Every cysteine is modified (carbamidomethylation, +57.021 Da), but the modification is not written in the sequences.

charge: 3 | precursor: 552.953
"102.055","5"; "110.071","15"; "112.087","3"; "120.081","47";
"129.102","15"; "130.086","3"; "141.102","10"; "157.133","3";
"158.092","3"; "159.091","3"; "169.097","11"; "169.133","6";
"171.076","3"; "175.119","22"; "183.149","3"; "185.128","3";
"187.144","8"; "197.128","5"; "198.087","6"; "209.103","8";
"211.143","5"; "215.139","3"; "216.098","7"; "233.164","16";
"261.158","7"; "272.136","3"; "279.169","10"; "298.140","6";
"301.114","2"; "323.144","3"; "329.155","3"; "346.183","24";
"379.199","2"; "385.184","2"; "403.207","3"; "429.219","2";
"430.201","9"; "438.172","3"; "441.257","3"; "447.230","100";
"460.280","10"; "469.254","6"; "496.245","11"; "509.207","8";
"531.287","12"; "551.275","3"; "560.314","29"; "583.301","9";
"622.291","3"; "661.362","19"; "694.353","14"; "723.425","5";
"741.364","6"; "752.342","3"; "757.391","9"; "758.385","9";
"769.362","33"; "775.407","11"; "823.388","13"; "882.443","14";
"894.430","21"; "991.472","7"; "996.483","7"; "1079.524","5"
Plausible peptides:
1) FLAHNGEINTITGNR	99%
Molecular formula: C71H113N23O23 | Theoretical neutral mass: 1655.8380 Da | Share of listed intensity explained: 72% | Bonds covered: 10 of 14 | Residues the ladder does not order: F1-L2, A3-H4, G6-E7, G13-N14
Fragment assignments:
"102.055","5" (imm(E)); "110.071","15" (imm(H)); "112.087","3" (imm(R-NH3)); "120.081","47" (imm(F));
"129.102","15" (?); "130.086","3" (?); "141.102","10" (?); "157.133","3" (LA-CO internal);
"158.092","3" (y1-NH3+); "159.091","3" (?); "169.097","11" (?); "169.133","6" (?);
"171.076","3" (?); "175.119","22" (y1+); "183.149","3" (?); "185.128","3" (LA internal);
"187.144","8" (TI-CO internal); "197.128","5" (TI-H2O internal); "198.087","6" (NT-H2O internal); "209.103","8" (AH internal);
"211.143","5" (?); "215.139","3" (TI internal); "216.098","7" (NT internal); "233.164","16" (a2+);
"261.158","7" (b2+); "272.136","3" (y2-NH3+); "279.169","10" (?); "298.140","6" (?);
"301.114","2" (NGE internal); "323.144","3" (AHN internal); "329.155","3" (y3-NH3+); "346.183","24" (y3+);
"379.199","2" (y7-H2O++); "385.184","2" (b7++); "403.207","3" (?); "429.219","2" (y4-H2O+);
"430.201","9" (y4-NH3+); "438.172","3" (HNGE internal); "441.257","3" (a4+); "447.230","100" (y4+);
"460.280","10" (?); "469.254","6" (b4+); "496.245","11" (?); "509.207","8" (?);
"531.287","12" (?); "551.275","3" (?); "560.314","29" (y5+); "583.301","9" (b5+);
"622.291","3" (?); "661.362","19" (y6+); "694.353","14" (?); "723.425","5" (?);
"741.364","6" (a7+); "752.342","3" (b7-NH3+); "757.391","9" (y7-H2O+); "758.385","9" (y7-NH3+);
"769.362","33" (b7+); "775.407","11" (y7+); "823.388","13" (?); "882.443","14" (b8+);
"894.430","21" (?); "991.472","7" (?); "996.483","7" (b9+); "1079.524","5" (b10-H2O+)

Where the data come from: The proteins were cleaved with trypsin. Spectra were acquired on Q Exactive.